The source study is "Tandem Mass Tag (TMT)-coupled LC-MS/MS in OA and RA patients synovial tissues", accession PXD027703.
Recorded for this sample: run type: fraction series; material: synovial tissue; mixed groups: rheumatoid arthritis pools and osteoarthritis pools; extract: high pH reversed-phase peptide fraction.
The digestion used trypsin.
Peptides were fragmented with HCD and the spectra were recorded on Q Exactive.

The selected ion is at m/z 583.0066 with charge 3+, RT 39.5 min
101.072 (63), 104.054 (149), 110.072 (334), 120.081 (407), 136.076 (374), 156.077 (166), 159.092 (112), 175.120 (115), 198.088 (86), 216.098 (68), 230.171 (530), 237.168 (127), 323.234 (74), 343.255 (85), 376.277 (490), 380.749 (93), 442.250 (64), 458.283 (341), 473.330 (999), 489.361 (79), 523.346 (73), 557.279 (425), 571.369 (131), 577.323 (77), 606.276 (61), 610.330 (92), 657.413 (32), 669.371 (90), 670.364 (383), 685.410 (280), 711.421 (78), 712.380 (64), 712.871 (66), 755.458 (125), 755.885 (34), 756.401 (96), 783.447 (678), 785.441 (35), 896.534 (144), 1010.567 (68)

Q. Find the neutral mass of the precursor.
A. 1745.998 Da [(m/z − 1.00728) × 3].

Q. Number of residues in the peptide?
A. The peptide is 11 residues long.

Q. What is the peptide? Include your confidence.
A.
1. (+229.16)-PDDLLINTYPK(+229.16)	secure

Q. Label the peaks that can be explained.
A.
immonium Y	136.08
internal NT-H2O	198.09
internal NT	216.10
cleaved tag	230.17
y2++	237.17
y1	376.28
b2	442.25
y2	473.33
b3	557.28
b4	670.36
a5	755.46
b5	783.45
b6	896.53
b7	1010.57